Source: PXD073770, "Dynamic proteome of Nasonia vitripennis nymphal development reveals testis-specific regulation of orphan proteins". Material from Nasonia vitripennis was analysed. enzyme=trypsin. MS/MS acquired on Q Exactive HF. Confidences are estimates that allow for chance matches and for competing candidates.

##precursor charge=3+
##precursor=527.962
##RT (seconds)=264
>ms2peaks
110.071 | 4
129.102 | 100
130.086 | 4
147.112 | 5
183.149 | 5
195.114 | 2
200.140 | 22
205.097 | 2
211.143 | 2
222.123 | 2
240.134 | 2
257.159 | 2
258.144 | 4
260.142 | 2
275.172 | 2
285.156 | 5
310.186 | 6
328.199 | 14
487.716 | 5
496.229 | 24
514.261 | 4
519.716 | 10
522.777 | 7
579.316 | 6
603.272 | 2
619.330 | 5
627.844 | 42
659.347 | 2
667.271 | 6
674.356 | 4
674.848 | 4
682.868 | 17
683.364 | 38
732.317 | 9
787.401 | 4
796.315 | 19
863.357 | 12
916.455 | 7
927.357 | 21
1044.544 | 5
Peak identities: 129.102 -> y1-H2O; 130.086 -> y1-NH3; 147.112 -> y1; 183.149 -> internal-PL-CO; 200.140 -> b2; 211.143 -> internal-PL; 257.159 -> y2-H2O; 258.144 -> y2-NH3; 275.172 -> y2; 310.186 -> b3-H2O; 328.199 -> b3; 514.261 -> y4-NH3; 522.777 -> y8^2; 579.316 -> y9^2; 619.330 -> y10-NH3^2; 627.844 -> y10^2; 659.347 -> y5; 682.868 -> y11-H2O^2; 683.364 -> y11-NH3^2; 787.401 -> y6; 916.455 -> y7; 1044.544 -> y8
Peptide: AKQPLKEQQQQQK (prob. 99%)
Modifications: none; Calculated monoisotopic mass: 1580.8635 Da; Taxon: Nasonia vitripennis; Precursor neutral mass: 1580.864 Da; Residues the ladder does not order: A1-K2